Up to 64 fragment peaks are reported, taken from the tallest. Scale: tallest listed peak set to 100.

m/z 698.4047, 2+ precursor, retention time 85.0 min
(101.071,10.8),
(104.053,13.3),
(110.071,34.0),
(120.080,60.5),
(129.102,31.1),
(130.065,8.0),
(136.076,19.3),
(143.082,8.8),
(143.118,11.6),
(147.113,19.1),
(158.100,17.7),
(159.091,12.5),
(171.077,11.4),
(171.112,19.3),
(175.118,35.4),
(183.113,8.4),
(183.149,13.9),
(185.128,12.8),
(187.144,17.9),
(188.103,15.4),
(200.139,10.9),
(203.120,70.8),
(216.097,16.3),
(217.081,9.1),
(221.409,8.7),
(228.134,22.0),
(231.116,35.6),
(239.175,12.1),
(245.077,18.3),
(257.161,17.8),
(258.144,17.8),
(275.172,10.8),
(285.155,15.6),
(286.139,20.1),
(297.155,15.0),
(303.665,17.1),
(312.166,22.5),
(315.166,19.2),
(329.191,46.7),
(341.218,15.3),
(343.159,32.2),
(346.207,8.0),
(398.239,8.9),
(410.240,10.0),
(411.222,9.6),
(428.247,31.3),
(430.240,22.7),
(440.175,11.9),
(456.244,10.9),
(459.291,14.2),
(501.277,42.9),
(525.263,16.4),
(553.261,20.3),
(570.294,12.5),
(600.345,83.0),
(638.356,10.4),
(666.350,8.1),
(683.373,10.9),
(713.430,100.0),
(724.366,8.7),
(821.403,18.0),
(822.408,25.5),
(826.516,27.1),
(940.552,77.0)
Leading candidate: LGNGINIIVATPGR isolated at M+1, probability 0.90
Order taken from the database: L1-G2, G4-I5, P12-G13
What each peak is: 143.118 [a2]; 171.112 [b2]; 175.118 [y1]; 257.161 [a3]; 285.155 [b3]; 312.166 [y3-NH3]; 329.191 [y3]; 341.218 [internal-INI]; 398.239 [internal-GINI]; 430.240 [y4]; 501.277 [y5]; 600.345 [y6]; 713.430 [y7]; 826.516 [y8]; 940.552 [y9]

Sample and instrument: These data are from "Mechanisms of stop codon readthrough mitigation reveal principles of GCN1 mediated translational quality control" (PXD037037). Organisms in this study: Caenorhabditis elegans and Homo sapiens. Cleaved with trypsin. Which instrument and fragmentation? Q Exactive HF and HCD.